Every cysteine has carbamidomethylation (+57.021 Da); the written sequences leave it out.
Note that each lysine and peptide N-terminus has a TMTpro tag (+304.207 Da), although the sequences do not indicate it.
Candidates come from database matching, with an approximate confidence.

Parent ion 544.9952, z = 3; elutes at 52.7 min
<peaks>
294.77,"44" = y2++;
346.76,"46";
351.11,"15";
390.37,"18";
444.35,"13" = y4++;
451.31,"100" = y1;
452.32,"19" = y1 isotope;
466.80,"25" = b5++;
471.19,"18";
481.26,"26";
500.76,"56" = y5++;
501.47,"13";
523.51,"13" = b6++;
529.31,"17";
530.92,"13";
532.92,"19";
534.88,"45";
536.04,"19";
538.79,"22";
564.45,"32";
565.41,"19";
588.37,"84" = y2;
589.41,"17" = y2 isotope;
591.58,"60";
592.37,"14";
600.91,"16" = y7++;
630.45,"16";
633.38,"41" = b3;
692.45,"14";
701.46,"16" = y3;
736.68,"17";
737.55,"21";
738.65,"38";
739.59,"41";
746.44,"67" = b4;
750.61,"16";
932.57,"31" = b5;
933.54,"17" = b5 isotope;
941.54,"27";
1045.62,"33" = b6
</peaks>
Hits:
* QAEIWLHK (confidence 99%)
Formula: C64[13C]14H123N15[15N]4O18
Monoisotopic mass: 1631.9645 Da
Precursor error: -0.4 ppm
Intensity explained: 50%
Bond coverage: 6 of 7
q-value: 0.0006
Protein match: Elongation factor Ts, mitochondrial (TSFM, P43897)
Position in protein: 77-84
Organism: Homo sapiens
Observed mass: 1631.964 Da
Residues whose order the peaks leave open: A2-E3

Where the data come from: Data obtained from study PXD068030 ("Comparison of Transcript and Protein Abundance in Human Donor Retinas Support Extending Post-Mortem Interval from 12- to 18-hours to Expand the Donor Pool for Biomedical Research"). In terms of species, the sample is from Homo sapiens. Sample details: material: retina (macular punch inferior to fovea); mixed in multiplex: post-mortem interval 12 h and 18 h, 7 donors; fraction: high pH fraction 31% acetonitrile. Proteins were subjected to digestion with trypsin. Note that the data were acquired on Orbitrap Eclipse with CID fragmentation. Fragment masses are of low resolution, good to about 0.5 m/z.